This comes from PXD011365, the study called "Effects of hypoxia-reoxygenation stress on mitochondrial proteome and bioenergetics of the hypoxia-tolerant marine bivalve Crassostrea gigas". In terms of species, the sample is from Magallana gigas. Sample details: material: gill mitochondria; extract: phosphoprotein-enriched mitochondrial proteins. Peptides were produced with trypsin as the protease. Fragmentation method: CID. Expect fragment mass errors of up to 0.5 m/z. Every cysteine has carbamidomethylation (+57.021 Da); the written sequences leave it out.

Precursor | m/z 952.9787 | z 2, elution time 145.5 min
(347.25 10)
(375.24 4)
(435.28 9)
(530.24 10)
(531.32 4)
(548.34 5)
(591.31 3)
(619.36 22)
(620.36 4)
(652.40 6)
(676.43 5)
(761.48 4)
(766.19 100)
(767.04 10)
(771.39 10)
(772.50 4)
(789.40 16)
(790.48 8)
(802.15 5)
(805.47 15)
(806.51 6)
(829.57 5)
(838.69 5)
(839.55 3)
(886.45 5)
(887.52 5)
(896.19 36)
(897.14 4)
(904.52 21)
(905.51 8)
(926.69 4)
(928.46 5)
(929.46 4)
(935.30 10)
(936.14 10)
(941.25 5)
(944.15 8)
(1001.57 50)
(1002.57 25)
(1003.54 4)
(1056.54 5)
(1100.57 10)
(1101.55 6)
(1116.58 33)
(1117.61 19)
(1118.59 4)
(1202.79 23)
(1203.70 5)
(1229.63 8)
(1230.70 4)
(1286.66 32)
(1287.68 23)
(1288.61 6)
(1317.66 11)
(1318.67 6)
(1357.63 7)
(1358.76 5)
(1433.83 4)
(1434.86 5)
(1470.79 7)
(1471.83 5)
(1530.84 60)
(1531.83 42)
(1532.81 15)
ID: GGPYPFGLDPVWALSSNK (high, 99%)
PTMs: none; Matched intensity: 78%; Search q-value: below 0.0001; Residues whose order the peaks leave open: P3-Y4, W12-A13, S15-K18
Fragment matches: 347.25 (a4), 375.24 (b4), 435.28 (y4), 530.24 (y5-H2O), 548.34 (y5), 591.31 (a6), 619.36 (b6 or y6), 676.43 (b7), 761.48 (a8), 766.19 (y14++), 771.39 (b8-H2O), 772.50 (b8-H2O isotope), 789.40 (b8), 790.48 (b8 isotope), 805.47 (y7), 806.51 (y7 isotope), 896.19 (y16++), 904.52 (y8), 905.51 (y8 isotope), 944.15 (precursor-H2O++), 1001.57 (y9), 1002.57 (y9 isotope), 1100.57 (b11), 1101.55 (b11 isotope), 1116.58 (y10), 1117.61 (y10 isotope), 1229.63 (y11), 1230.70 (y11 isotope), 1286.66 (y12), 1287.68 (y12 isotope), 1357.63 (b13), 1358.76 (b13 isotope), 1433.83 (y13), 1470.79 (b14), 1471.83 (b14 isotope), 1530.84 (y14), 1531.83 (y14 isotope)